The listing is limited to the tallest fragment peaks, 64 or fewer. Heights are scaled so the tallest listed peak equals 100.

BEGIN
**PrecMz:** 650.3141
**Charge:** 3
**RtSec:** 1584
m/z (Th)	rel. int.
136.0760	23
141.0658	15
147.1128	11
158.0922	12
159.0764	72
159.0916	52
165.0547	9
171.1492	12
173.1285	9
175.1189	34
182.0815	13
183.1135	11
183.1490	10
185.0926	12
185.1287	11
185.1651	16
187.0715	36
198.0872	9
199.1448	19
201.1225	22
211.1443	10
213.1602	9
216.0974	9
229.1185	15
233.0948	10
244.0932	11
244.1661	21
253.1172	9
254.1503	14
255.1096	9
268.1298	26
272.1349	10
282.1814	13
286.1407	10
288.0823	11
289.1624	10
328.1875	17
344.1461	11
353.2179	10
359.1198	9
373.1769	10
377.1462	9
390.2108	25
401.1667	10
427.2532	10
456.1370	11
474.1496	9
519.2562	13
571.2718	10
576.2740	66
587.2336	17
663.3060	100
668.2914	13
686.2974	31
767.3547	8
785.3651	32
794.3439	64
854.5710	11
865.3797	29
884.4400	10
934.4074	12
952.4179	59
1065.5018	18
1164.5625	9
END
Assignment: DAGDDLVVVLSAMSGETNR (confident)
Molecular formula: C79H133N23O32S; Explained intensity: 74%; Bond coverage: 17 of 18; Precursor neutral mass: 1947.920 Da
Fragment assignments: 158.0922 [y1-NH3], 159.0764 [a2], 171.1492 [int(VV-CO)], 173.1285 [int(LS-CO)], 175.1189 [y1], 183.1135 [int(LS-H2O)], 185.1651 [int(LV-CO)], 187.0715 [b2], 199.1448 [int(VV)], 201.1225 [int(LS)], 213.1602 [int(LV)], 216.0974 [a3], 229.1185 [int(DL)], 244.0932 [b3], 272.1349 [y2-NH3], 288.0823 [int(GDD)], 289.1624 [y2], 328.1875 [int(DLV)], 344.1461 [int(DDL)], 359.1198 [b4], 373.1769 [y3-NH3], 377.1462 [int(SAMS)], 390.2108 [y3], 401.1667 [int(GDDL)], 427.2532 [int(DLVV)], 456.1370 [b5-H2O], 474.1496 [b5], 519.2562 [y4], 576.2740 [y5], 587.2336 [b6], 663.3060 [y6], 668.2914 [b7-H2O], 686.2974 [b7], 767.3547 [b8-H2O], 785.3651 [b8], 794.3439 [y7], 865.3797 [y8], 884.4400 [b9], 934.4074 [y9-H2O], 952.4179 [y9], 1065.5018 [y10], 1164.5625 [y11]

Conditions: For digestion, trypsin was used. MS instrument: Q Exactive | fragmentation: HCD.